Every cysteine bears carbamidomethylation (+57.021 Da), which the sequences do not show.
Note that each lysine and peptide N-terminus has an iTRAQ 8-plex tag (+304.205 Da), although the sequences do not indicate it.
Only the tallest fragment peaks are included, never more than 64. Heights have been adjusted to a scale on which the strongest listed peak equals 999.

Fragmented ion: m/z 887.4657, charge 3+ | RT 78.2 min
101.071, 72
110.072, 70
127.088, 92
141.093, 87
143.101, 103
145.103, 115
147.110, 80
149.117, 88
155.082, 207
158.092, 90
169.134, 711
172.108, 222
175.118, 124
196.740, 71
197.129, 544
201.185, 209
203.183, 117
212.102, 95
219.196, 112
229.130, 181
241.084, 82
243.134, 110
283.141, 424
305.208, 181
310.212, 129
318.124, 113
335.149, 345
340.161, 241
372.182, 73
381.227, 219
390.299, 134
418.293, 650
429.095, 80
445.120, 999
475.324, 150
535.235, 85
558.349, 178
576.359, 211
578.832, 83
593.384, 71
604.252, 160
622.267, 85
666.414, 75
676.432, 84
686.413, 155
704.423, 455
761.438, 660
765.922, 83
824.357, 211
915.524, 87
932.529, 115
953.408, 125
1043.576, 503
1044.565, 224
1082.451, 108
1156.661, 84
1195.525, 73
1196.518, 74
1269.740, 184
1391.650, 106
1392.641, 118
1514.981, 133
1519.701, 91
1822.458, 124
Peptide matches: {"LGTQGPGQLIPVIEETTSAECR": 0.99}
Modifications: only the fixed ones; Mass error: -1.5 ppm; Cleavages seen: 17 of 21; Precursor neutral mass: 2659.375 Da; Order taken from the database: P6-G7, P11-V12, A19-E20
Interpreted peaks: 101.071 (immonium Q); 127.088 (int GP-CO); 155.082 (int GP); 158.092 (y1-NH3+); 169.134 (int PV-CO); 175.118 (y1+); 197.129 (int PV); 212.102 (int GPG); 243.134 (int IE); 283.141 (int QGP); 305.208 (whole tag); 310.212 (int IPV); 318.124 (y2-NH3+); 335.149 (y2+); 340.161 (int QGPG); 372.182 (int IEE); 390.299 (a1+); 418.293 (b1+); 475.324 (b2+); 535.235 (y4+); 558.349 (b3-H2O+); 576.359 (b3+); 604.252 (y5-H2O+); 622.267 (y5+); 676.432 (a4+); 686.413 (b4-H2O+); 704.423 (b4+); 761.438 (b5+); 824.357 (y7+); 915.524 (b7+); 953.408 (y8+); 1043.576 (b8+); 1044.565 (b8+ iso1); 1082.451 (y9+); 1156.661 (b9+); 1195.525 (y10+); 1196.518 (y10+ iso1); 1269.740 (b10+); 1391.650 (y12+); 1392.641 (y12+ iso1)

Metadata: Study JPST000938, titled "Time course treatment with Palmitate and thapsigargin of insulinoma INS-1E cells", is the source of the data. The sample derives from Rattus rattus. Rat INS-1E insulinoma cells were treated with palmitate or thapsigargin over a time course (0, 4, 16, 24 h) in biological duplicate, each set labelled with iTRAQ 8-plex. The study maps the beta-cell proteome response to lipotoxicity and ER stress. The proteins were cleaved with trypsin. Fragmentation: HCD; instrument: LTQ Orbitrap Velos.